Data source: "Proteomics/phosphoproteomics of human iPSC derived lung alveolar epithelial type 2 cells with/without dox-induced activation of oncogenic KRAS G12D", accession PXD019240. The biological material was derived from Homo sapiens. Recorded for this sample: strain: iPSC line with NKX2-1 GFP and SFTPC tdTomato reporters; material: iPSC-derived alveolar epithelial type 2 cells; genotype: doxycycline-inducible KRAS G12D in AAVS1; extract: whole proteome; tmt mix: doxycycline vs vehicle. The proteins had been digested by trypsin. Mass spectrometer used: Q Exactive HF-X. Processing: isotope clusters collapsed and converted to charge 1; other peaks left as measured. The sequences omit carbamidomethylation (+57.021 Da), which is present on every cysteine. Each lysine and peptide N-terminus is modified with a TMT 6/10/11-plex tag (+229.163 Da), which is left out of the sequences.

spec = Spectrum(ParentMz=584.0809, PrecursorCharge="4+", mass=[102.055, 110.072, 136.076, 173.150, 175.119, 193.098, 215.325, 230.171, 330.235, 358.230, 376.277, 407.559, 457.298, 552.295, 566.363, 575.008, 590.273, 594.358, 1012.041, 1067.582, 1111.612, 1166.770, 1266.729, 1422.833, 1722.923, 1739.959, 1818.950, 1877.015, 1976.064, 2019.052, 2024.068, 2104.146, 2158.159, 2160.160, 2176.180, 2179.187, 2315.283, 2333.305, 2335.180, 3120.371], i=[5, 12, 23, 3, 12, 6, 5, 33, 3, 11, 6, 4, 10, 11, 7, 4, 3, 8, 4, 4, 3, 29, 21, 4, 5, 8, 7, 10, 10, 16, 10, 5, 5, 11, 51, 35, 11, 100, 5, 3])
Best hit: QVHSTERPFKCEK
Confidence: 0.99
Mods: only the fixed ones; Elemental formula: C94[13C]12H172N25[15N]3O28S; Precursor error: +0.6 ppm; Intensity explained: 48%; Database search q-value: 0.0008; Order not shown by the fragments: S4-E6, P8-E12
Peak annotations:
2333.31 → parent
230.17 → whole tag
1266.73 → y6
110.07 → imm(H)
358.23 → b1
1877.02 → y11
457.30 → b2
594.36 → b3
1739.96 → y10
566.36 → a3
376.28 → y1
102.06 → imm(E)
1722.92 → y10-NH3
1067.58 → b7
1422.83 → y7
330.24 → a1